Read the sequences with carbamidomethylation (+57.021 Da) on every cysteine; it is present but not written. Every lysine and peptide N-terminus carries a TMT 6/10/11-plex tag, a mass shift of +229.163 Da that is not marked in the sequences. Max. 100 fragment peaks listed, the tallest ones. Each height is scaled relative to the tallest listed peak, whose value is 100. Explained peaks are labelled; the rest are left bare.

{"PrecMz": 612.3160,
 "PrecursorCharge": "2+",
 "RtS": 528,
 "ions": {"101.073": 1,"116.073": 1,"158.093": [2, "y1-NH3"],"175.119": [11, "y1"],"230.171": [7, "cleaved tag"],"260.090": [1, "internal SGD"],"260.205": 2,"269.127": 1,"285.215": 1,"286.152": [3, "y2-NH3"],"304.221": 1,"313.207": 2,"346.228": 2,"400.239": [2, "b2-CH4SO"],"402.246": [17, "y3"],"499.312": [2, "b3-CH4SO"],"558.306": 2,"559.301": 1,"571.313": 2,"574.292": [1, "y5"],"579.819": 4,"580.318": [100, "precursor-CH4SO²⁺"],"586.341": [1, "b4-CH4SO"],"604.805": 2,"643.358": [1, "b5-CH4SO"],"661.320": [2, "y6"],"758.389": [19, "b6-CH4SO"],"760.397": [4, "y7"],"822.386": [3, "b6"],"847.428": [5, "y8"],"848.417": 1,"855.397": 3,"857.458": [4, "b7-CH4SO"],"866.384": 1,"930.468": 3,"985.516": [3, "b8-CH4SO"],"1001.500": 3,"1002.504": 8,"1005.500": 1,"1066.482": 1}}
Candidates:
1) M(ox)SVSGDVQR | 99%
Modifications: oxidation on M1 | Monoisotopic mass: 1222.6179 Da | Explained intensity: 80% | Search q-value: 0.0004

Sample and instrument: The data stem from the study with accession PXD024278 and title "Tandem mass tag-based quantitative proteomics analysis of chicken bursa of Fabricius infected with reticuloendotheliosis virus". This one is from Gallus gallus. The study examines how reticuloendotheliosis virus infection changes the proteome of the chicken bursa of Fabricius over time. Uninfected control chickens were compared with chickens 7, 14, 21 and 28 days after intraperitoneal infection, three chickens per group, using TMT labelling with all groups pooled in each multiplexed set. The sample: strain: specific-pathogen-free chicken; material: bursa of Fabricius; fraction: 5. Proteins were proteolysed with trypsin. Note that the data were acquired on Q Exactive Plus with HCD fragmentation.